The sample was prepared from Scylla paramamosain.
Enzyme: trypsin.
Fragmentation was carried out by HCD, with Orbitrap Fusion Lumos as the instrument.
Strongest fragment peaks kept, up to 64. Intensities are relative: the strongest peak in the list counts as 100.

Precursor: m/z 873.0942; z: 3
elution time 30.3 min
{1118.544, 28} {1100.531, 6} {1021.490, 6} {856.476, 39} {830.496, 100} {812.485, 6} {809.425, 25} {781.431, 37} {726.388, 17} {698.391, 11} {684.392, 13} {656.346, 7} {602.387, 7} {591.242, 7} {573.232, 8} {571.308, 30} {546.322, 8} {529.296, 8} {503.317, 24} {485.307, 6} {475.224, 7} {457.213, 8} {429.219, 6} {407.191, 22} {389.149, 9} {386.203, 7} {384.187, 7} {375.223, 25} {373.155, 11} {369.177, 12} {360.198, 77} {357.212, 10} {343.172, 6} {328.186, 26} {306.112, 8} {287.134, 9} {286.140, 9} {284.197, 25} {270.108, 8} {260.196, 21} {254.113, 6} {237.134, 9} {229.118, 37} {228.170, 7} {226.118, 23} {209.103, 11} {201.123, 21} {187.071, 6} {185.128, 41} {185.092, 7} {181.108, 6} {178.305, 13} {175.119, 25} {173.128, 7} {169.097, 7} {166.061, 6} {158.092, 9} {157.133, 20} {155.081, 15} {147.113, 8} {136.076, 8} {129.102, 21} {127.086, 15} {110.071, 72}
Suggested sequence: AIVVHAGEDDLGAGGHPSSLTTGN[Deamidated]AGGR
Probability: 80%
Precursor neutral mass: 2616.261 Da
Peak annotations:
{1118.544, 28} [y12] {1100.531, 6} [y12-H2O] {1021.490, 6} [y11] {856.476, 39} [n/a] {830.496, 100} [n/a] {812.485, 6} [n/a] {809.425, 25} [n/a] {781.431, 37} [n/a] {726.388, 17} [n/a] {698.391, 11} [n/a] {684.392, 13} [n/a] {656.346, 7} [n/a] {602.387, 7} [n/a] {591.242, 7} [n/a] {573.232, 8} [n/a] {571.308, 30} [n/a] {546.322, 8} [n/a] {529.296, 8} [n/a] {503.317, 24} [n/a] {485.307, 6} [n/a] {475.224, 7} [y5] {457.213, 8} [n/a] {429.219, 6} [n/a] {407.191, 22} [n/a] {389.149, 9} [n/a] {386.203, 7} [n/a] {384.187, 7} [n/a] {375.223, 25} [n/a] {373.155, 11} [n/a] {369.177, 12} [n/a] {360.198, 77} [y4] {357.212, 10} [n/a] {343.172, 6} [y4-NH3] {328.186, 26} [n/a] {306.112, 8} [n/a] {287.134, 9} [n/a] {286.140, 9} [internal-DLG] {284.197, 25} [b3] {270.108, 8} [n/a] {260.196, 21} [n/a] {254.113, 6} [n/a] {237.134, 9} [n/a] {229.118, 37} [n/a] {228.170, 7} [n/a] {226.118, 23} [n/a] {209.103, 11} [n/a] {201.123, 21} [n/a] {187.071, 6} [n/a] {185.128, 41} [b2] {185.092, 7} [n/a] {181.108, 6} [n/a] {178.305, 13} [n/a] {175.119, 25} [y1] {173.128, 7} [n/a] {169.097, 7} [n/a] {166.061, 6} [n/a] {158.092, 9} [y1-NH3] {157.133, 20} [a2] {155.081, 15} [n/a] {147.113, 8} [n/a] {136.076, 8} [n/a] {129.102, 21} [n/a] {127.086, 15} [n/a] {110.071, 72} [immonium H]